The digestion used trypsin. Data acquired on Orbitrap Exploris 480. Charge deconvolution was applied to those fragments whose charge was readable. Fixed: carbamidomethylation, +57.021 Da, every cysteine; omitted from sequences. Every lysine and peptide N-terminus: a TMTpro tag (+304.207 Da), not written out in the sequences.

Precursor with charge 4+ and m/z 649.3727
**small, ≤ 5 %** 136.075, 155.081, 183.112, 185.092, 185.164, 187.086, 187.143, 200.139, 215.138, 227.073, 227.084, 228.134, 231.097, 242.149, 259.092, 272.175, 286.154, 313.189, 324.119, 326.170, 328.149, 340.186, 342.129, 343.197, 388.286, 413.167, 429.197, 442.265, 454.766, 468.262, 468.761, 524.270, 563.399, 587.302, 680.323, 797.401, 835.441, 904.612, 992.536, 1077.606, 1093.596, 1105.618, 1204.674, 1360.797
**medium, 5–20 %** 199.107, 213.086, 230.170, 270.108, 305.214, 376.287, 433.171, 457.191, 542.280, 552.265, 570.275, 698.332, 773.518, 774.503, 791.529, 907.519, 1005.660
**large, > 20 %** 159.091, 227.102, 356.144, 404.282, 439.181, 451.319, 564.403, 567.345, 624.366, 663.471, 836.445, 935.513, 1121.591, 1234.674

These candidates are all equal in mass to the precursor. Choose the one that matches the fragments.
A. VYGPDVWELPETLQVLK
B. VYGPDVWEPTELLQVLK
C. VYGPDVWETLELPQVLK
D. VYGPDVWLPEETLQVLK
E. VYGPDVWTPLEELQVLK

Answer: D, VYGPDVWLPEETLQVLK.

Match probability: 99%
Ions assigned: b5 (836.445) | imm. W (159.091) | b6 (935.513) | y1 (451.319) | y2 (564.403) | b7 (1121.591) | b1 (404.282) | y3 (663.471) | b3 (624.366) | PEE internal (356.144) | PE internal (227.102) | b2 (567.345) | b8 (1234.674) | y4 (791.529) | PEET internal (457.191) | PEETLQ internal (698.332) | PD internal (213.086) | PE-CO internal (199.107) | PEETL internal (570.275) | y4-NH3 (774.503) | GPD internal (270.108) | YGPD internal (433.171) | tag ion (305.214) | y4-H2O (773.518) | a6 (907.519) | a1 (376.287) | y6 (1005.660) | a7 (1093.596) | y5 (904.612) | y9 (1360.797) | LQ internal (242.149) | ET internal (231.097) | TL-CO internal (187.143) | QV-CO internal (200.139) | imm. Y (136.075) | TLQ internal (343.197) | EE internal (259.092) | LPE internal (340.186) | VW internal (286.154) | TL internal (215.138) | QV internal (228.134) | GP internal (155.081) | PD-CO internal (185.092) | TLQV internal (442.265)